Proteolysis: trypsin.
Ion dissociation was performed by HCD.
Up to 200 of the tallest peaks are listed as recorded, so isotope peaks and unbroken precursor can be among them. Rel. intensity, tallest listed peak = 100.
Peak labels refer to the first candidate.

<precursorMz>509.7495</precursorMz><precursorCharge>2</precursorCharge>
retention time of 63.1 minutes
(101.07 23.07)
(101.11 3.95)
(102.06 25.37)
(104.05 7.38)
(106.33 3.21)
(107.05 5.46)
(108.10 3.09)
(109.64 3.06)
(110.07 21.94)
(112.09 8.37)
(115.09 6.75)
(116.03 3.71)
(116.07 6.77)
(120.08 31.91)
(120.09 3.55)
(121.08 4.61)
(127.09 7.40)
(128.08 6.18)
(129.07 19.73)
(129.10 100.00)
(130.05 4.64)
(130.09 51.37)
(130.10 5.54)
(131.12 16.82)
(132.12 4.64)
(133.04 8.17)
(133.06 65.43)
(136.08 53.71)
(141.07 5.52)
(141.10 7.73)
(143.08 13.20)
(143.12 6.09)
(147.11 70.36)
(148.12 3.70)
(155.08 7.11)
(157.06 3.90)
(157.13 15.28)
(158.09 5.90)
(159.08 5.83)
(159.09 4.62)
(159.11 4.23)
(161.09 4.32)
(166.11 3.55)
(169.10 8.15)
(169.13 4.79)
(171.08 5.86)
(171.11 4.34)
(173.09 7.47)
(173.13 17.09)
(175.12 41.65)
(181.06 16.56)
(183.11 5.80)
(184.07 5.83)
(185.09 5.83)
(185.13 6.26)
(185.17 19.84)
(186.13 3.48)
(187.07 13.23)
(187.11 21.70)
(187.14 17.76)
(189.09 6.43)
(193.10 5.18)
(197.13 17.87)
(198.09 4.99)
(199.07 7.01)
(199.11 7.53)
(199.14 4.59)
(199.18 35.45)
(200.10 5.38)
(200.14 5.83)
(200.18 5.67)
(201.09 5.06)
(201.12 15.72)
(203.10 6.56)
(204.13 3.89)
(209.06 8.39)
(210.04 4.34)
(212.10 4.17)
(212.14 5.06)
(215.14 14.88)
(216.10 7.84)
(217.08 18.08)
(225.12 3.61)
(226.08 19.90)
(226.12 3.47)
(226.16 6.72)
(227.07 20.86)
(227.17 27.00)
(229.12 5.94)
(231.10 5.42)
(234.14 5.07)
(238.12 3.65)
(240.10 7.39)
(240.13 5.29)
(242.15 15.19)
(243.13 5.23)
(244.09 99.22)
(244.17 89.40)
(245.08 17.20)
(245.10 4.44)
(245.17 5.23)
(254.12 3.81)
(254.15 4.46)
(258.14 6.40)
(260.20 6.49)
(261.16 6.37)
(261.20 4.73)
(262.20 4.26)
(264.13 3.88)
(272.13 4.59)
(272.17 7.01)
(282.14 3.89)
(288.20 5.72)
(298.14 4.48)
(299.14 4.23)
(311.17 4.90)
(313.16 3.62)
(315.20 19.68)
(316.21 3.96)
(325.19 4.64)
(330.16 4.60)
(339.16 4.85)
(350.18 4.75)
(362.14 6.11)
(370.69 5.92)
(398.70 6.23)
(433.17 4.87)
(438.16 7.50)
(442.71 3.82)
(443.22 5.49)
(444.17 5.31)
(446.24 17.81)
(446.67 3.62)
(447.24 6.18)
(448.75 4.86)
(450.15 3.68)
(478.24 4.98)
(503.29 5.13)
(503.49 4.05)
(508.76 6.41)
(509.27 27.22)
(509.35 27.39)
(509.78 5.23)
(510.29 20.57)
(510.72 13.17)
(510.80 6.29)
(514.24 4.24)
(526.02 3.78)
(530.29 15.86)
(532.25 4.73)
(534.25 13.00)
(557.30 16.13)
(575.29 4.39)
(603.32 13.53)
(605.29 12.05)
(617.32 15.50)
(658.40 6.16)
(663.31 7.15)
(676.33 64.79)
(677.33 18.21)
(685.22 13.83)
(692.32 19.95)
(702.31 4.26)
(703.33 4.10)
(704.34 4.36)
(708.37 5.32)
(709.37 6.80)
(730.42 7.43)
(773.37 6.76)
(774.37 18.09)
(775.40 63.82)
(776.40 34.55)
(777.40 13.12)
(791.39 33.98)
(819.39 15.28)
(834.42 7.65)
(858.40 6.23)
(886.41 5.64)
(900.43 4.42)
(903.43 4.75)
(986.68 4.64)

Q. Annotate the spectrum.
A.
mz,ion
129.10,y1-H2O
244.09,b2
244.17,y2
147.11,y1
676.33,y6
775.40,y7
130.09,y1-NH3
776.40,y7 13C
102.06,Imm-E
101.07,Imm-Q
227.07,b2-NH3
226.08,b2-H2O
315.20,y3
677.33,y6 13C
446.24,y4
777.40,y7 13C2
216.10,a2
104.05,Imm-M
226.16,y2-H2O
362.14,internal TEM
245.17,y2 13C
330.16,internal VTE
245.10,b2 13C
575.29,y5
316.21,y3 13C
101.11,Imm-K
148.12,y1 13C

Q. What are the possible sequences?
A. DQVTEMAPK (0.99)

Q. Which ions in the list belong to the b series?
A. b2.

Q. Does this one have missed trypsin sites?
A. It has none.